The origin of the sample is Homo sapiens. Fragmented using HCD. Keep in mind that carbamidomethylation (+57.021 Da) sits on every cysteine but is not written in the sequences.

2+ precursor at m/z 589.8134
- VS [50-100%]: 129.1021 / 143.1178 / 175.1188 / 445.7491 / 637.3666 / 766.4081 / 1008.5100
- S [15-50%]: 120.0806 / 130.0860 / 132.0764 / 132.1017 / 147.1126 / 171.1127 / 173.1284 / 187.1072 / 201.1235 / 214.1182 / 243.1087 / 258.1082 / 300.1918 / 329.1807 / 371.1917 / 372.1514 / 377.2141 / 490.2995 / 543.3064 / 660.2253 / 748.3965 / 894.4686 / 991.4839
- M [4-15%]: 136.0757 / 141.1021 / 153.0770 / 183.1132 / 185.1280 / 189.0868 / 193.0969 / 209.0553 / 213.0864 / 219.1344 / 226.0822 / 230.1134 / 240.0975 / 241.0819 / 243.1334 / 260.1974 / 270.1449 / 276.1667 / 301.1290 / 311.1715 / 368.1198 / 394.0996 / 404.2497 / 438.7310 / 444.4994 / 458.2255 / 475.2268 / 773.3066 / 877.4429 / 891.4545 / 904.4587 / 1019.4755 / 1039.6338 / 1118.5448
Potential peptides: {"AVNQEFLTTR": "99%"}
Mods: none
Formula: C51H83N15O17
Theoretical neutral mass: 1177.6091 Da
Explained intensity: 49%
Bond coverage: 8 of 9
Protein: Desmin (DES, P17661)
Protein positions: 96-105
Precursor neutral mass: 1177.612 Da
Residues the ladder does not order: A1-V2
Annotated peaks:
175.1188	y1
276.1667	y2
377.2141	y3
490.2995	y4
637.3666	y5
766.4081	y6
894.4686	y7
1008.5100	y8
171.1127	b2
748.3965	y6-H2O
877.4429	y7-NH3
438.7310	y7-H2O++
991.4839	y8-NH3
143.1178	a2
214.1182	internal VN
230.1134	internal QE-CO
240.0975	internal QE-H2O
243.1087	internal NQ
258.1082	internal QE
372.1514	internal NQE
120.0806	immonium F